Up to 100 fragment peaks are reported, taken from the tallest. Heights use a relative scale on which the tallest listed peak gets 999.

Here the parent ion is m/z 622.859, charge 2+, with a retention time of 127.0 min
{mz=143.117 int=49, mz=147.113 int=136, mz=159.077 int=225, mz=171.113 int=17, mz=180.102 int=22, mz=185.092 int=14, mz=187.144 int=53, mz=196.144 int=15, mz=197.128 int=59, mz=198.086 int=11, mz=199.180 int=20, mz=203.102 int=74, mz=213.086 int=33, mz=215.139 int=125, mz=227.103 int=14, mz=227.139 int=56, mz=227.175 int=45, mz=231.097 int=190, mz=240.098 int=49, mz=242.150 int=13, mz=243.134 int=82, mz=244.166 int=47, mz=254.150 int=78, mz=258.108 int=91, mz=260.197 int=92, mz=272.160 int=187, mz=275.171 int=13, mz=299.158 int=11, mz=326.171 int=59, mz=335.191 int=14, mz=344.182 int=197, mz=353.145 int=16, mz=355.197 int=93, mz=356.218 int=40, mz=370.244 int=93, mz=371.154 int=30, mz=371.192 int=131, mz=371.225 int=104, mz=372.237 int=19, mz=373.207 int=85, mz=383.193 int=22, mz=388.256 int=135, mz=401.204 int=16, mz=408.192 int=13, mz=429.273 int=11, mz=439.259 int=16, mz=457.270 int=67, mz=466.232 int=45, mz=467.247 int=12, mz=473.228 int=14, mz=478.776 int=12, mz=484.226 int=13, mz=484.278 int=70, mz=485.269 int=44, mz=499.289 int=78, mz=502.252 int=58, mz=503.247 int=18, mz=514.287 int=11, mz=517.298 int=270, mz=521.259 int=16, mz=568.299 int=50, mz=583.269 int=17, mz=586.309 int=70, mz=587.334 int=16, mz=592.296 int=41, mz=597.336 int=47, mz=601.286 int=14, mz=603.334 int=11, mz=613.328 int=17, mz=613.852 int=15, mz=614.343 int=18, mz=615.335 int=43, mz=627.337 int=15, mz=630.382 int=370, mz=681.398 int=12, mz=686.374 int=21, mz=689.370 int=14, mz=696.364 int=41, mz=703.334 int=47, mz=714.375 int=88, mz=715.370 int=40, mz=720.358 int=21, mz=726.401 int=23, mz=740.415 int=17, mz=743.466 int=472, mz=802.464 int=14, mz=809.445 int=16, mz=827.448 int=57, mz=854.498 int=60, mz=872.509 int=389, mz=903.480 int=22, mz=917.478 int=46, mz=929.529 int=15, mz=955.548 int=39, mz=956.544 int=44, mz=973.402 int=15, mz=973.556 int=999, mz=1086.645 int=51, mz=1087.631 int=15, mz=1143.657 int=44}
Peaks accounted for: int GI-CO (143.117), y1 (147.113), b2 (159.077), int GI (171.113), int IT-CO (187.144), int IT-H2O (197.128), int LL-CO (199.180), int TE-CO (203.102), int TE-H2O (213.086), int IT (215.139), int LL (227.175), int TE (231.097), int EQ-H2O (240.098), int QI (242.150), int EL (243.134), a3 (244.166), b3-H2O (254.150), int EQ (258.108), y2 (260.197), b3 (272.160), int ITE-H2O (326.171), int ITE (344.182), b4-H2O (355.197), int ELL (356.218), y3-H2O (370.244), int LEQ (371.192), y6²⁺ (372.237), b4 (373.207), y3 (388.256), int GITE (401.204), int ITEL (457.270), int LLEQ (484.278), y4-H2O (499.289), b5 (502.252), y4 (517.298), precursor-H2O²⁺ (613.852), precursor-NH3²⁺ (614.343), b6 (615.335), y5 (630.382), y6 (743.466), y7-H2O (854.498), y7 (872.509), y8-H2O (955.548), y8-H2O 13C (956.544), y8 (973.556), y9 (1086.645), y10 (1143.657)
Interpretation: TGITELLEQIK (prob. 0.99)
Mods: none; Elemental formula: C55H97N13O19; Bond coverage: 10 of 10; Protein match: Translation initiation factor IF-2 (infB, Q6MMS6); Protein positions: 620-630; Taxon: Bdellovibrio bacteriovorus; Observed mass: 1243.703 Da; Stretches of unproven order: none

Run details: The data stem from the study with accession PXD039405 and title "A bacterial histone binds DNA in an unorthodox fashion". Whole cell extracts or sucrose-gradient fractions digested with LysC/trypsin (iST PreOmics kit); nano-LC C18 with DMSO/formic acid gradients; data-dependent positive mode on Q Exactive (HCD) or LTQ Orbitrap Velos (CID); MaxQuant label-free quantification. Experimental condition: organism: Bdellovibrio bacteriovorus; material: cells; extract: whole cell extract; method: Q Exactive, HCD, 120 min gradient. Digestion: trypsin. Fragmentation by HCD.